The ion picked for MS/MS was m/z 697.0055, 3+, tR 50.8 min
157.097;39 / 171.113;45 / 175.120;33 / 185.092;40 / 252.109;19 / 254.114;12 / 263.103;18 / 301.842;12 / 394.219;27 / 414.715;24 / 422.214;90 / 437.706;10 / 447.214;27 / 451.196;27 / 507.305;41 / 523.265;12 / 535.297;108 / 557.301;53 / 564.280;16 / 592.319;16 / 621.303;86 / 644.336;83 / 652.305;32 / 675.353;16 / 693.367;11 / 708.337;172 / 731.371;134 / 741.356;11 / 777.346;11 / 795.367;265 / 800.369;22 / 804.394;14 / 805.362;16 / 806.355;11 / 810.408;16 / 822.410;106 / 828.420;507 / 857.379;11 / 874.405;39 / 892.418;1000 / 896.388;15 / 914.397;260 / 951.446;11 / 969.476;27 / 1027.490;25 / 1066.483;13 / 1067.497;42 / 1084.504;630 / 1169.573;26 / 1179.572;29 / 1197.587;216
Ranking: {"AVGGHIGTEFDLPSSGIM[Oxidation]ER": "confident, 99%"}
Modified residues: oxidation on M18 | Molecular formula: C89H141N25O31S | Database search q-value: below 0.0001 | Source protein: Methyltransferase (SMACR_09545, A0A8S8ZWZ3) | Residues whose order the peaks leave open: A1-V2, G3-H5, M18-E19
Annotation:
157.097: internal VG
171.113: b2+
175.120: y1+
185.092: internal PS
252.109: internal GGH
263.103: internal FD
394.219: a5+
422.214: b5+
437.706: y8-H2O++
451.196: y3+
507.305: a6+
535.297: b6+
557.301: y5-CH4SO+
564.280: y4+
592.319: b7+
621.303: y5+
644.336: y6-CH4SO+
675.353: b8-H2O+
693.367: b8+
708.337: y6+
731.371: y7-CH4SO+
795.367: y7+
804.394: b9-H2O+
822.410: b9+
828.420: y8-CH4SO+
874.405: y8-H2O+
892.418: y8+
951.446: y18-NH3++
969.476: b10+
1084.504: b11+
1179.572: b12-H2O+
1197.587: b12+

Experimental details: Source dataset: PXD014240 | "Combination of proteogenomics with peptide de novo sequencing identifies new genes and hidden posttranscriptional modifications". The specimen is from Sordaria macrospora. The sample: strain: R19027 (wild type); genotype: wild type; genome: PRJNA391581; material: mycelium; time: 7 days; medium: BMM liquid medium; method: trypsin digestion, pH 8. For digestion, trypsin was used.